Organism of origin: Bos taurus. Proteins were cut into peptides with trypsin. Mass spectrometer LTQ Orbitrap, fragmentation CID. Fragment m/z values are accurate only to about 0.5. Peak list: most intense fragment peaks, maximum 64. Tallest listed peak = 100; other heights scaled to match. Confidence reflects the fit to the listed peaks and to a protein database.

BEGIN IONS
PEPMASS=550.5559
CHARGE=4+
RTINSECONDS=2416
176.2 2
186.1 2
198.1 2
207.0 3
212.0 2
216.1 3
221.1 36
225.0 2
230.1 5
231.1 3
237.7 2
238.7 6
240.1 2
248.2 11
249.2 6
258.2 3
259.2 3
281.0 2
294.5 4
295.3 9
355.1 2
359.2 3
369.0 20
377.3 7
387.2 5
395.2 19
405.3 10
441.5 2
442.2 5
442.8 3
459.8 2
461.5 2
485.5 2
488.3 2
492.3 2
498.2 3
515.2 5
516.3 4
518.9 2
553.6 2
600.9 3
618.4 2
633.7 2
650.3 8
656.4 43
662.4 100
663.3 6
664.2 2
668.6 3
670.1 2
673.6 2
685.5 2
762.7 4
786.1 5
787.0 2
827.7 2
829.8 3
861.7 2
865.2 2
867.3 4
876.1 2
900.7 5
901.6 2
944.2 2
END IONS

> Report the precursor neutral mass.
The value is 2198.194 Da, the product of (m/z − 1.00728) and 4.

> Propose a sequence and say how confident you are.
SKPSAASPKPGALKESSDKVSK
Estimated confidence: confident

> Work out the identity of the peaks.
662.4 is y20+++; 295.3 is b3-H2O+; 900.7 is y18++; 786.1 is y15++; 673.6 is y13++; 944.2 is y19++